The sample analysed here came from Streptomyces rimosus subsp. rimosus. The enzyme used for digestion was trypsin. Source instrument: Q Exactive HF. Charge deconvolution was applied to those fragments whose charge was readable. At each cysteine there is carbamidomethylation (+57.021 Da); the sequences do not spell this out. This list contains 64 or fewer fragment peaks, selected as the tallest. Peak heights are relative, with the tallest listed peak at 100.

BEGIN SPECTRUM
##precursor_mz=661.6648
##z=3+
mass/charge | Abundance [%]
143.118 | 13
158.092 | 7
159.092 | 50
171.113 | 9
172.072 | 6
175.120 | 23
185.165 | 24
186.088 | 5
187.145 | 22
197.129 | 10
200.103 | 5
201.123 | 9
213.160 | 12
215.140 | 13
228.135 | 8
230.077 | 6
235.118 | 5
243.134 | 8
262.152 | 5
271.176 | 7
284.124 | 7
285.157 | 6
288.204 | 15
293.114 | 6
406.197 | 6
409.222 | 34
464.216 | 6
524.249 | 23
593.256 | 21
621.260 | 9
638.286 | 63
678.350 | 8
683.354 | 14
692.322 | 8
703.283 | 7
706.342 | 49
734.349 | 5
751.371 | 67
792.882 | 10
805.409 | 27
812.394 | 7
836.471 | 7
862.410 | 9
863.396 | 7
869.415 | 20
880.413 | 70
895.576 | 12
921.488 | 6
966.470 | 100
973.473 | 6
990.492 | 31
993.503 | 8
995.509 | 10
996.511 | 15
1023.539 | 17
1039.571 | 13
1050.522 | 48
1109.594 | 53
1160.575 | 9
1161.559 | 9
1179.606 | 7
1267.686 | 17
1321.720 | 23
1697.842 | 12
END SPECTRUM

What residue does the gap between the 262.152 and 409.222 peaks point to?
Measured gap 147.070 versus residue mass 147.068: a match to phenylalanine (F).

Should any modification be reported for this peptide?
No, nothing to report.

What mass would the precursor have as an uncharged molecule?
With 1.00728 as the proton mass, (m/z − 1.00728) × 3 = 1981.973 Da.

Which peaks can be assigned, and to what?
[(143.118, "internal-GL-28"), (158.092, "y1-17"), (171.113, "internal-GL"), (175.120, "y1"), (185.165, "internal-IV-28"), (186.088, "internal-QG"), (213.160, "internal-IV"), (215.140, "internal-EI-28"), (228.135, "internal-VQ"), (230.077, "internal-ND"), (243.134, "internal-EI"), (262.152, "y2"), (284.124, "b3-17"), (285.157, "internal-VQG"), (293.114, "internal-YE"), (406.197, "internal-YEI"), (409.222, "y3"), (464.216, "b4"), (524.249, "y4"), (593.256, "b5"), (621.260, "y5-17"), (638.286, "y5"), (678.350, "a6"), (706.342, "b6"), (734.349, "y6-17"), (751.371, "y6"), (805.409, "b7"), (862.410, "y7-18"), (863.396, "y7-17"), (880.413, "y7"), (973.473, "b9-17"), (990.492, "b9"), (993.503, "y8"), (1050.522, "y9"), (1160.575, "y10-18"), (1161.559, "y10-17")]

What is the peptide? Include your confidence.
1. DGKYEIVQGLEINDFSR, confident